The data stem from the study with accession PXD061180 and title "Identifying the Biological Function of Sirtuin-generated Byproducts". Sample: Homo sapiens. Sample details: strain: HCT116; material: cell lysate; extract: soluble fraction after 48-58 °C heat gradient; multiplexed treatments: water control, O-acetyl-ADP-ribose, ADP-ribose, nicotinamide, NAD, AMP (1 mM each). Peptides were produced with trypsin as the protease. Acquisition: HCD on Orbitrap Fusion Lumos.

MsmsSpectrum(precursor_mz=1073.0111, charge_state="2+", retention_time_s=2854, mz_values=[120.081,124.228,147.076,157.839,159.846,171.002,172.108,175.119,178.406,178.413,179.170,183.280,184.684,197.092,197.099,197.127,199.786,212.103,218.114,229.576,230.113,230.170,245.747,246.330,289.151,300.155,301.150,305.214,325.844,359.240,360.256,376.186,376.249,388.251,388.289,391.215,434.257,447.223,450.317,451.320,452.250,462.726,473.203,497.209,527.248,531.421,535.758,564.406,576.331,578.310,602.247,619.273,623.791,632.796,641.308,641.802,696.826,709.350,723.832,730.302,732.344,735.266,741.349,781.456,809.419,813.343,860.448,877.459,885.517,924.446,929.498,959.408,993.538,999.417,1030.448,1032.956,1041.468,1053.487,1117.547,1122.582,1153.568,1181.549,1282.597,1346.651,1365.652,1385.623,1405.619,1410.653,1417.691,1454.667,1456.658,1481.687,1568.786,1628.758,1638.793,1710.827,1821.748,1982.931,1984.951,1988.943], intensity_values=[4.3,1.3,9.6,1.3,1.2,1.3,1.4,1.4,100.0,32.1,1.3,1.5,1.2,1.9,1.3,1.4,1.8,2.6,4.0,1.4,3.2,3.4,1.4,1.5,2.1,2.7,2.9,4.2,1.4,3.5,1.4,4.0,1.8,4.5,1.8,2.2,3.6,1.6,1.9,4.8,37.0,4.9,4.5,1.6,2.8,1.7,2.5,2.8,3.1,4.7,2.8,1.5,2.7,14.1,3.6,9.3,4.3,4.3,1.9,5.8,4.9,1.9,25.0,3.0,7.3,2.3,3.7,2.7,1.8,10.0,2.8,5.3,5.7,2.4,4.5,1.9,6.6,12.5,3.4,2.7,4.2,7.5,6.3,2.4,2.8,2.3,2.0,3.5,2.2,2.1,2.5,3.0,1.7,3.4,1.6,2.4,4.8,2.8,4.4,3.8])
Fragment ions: 120.081: Imm-F | 147.076: y1 | 218.114: y2 | 289.151: y3 | 300.155: int. IDA | 301.150: int. TQA | 305.214: whole tag | 376.186: int. FID | 447.223: int. AFID | 452.250: b1 | 473.203: int. PPYD | 602.247: int. PPYDE | 730.302: int. PPYDEQ | 809.419: b4 | 860.448: b5-CH4SO | 924.446: b5 | 1053.487: b6 | 1117.547: b7-CH4SO | 1181.549: b7 | 1282.597: b8 | 1346.651: b9-CH4SO | 1410.653: b9 | 1417.691: b10-CH4SO | 1481.687: b10 | 1628.758: b11
Sequence: (tmtpro)-M(ox)PPYDEQTQAFIDAAQ - 99%
Molecular formula: C88[13C]7H142N20[15N]2O32S; Error: +0.9 ppm; Cleavages seen: 12 of 15; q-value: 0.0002; Protein's organism: Homo sapiens; Neutral mass: 2144.008 Da; Cleavage: one end was not made by the enzyme; Residues whose order the peaks leave open: P2-Y4, I12-D13